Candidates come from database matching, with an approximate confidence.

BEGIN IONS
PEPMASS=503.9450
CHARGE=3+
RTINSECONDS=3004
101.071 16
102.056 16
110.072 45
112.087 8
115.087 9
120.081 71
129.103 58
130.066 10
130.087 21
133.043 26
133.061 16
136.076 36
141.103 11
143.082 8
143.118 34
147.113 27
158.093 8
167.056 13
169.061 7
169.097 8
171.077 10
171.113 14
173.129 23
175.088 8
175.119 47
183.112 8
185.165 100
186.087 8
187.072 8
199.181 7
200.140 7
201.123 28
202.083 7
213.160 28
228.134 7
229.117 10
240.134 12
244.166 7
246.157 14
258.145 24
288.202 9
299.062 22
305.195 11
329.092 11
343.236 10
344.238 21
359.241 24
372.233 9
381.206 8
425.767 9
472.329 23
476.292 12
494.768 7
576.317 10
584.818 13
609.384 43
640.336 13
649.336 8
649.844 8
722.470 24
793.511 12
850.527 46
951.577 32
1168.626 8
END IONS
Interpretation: IVEGC[+57.0215]TGALHILAR (confidence 99%)
PTMs: carbamidomethylation on C5; Theoretical neutral mass: 1508.8133 Da; Precursor mass error: -0.1 ppm; Explained intensity: 52%; Neutral mass: 1508.813 Da; Residues whose order the peaks leave open: I1-V2, G4-C5
Assigned peaks: 175.119 y1, 246.157 y2, 359.241 y3, 472.329 y4, 609.384 y5, 305.195 y5++, 722.470 y6, 793.511 y7, 850.527 y8, 425.767 y8++, 951.577 y9, 476.292 y9++, 1168.626 y11, 584.818 y11++, 649.336 y12++, 213.160 b2, 158.093 y1-NH3, 640.336 y12-H2O++, 185.165 a2, 169.061 int. EG-H2O, 187.072 int. EG, 201.123 int. VE-CO, 229.117 int. VE, 102.056 imm E, 110.072 imm H, 112.087 imm R-NH3, 133.043 imm C(cam), 649.844 y12++ 13C

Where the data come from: The sample under study is from Homo sapiens. Conditions of this sample: material: liver tissue; method: LC-MS/MS, Q Exactive HF. Ion dissociation was performed by HCD.